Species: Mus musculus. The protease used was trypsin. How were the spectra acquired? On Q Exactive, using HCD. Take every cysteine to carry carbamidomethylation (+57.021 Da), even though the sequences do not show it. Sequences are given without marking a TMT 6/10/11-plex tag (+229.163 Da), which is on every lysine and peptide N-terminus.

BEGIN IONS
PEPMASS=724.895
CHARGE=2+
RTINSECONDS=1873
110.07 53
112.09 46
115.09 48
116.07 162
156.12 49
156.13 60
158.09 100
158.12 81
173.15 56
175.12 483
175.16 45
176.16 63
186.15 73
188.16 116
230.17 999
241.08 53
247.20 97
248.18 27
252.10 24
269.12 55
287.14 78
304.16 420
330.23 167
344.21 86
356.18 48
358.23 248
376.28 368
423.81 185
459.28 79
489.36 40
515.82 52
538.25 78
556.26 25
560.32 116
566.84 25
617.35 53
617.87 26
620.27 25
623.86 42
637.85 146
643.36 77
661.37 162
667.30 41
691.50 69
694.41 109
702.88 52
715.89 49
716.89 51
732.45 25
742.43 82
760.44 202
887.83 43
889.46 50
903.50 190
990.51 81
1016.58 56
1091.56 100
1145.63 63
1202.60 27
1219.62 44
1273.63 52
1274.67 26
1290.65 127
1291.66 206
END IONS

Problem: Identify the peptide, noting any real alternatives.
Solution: QTTTVE[Methyl]LEER
P(correct): 0.90

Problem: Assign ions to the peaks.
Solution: intact tag 230.17, y1+ 175.12, y2+ 304.16, b1+ 358.23, b5+ 760.44, b6+ 903.50, a1+ 330.23, b4+ 661.37, b3+ 560.32, y1-NH3+ 158.09, y9+ 1091.56, b5-H2O+ 742.43, y8+ 990.51, b2+ 459.28, y2-NH3+ 287.14, b4-H2O+ 643.36, b8+ 1145.63, b7+ 1016.58, y7+ 889.46, parent-H2O++ 715.89, imm R-NH3 112.09, b9+ 1274.67, a5+ 732.45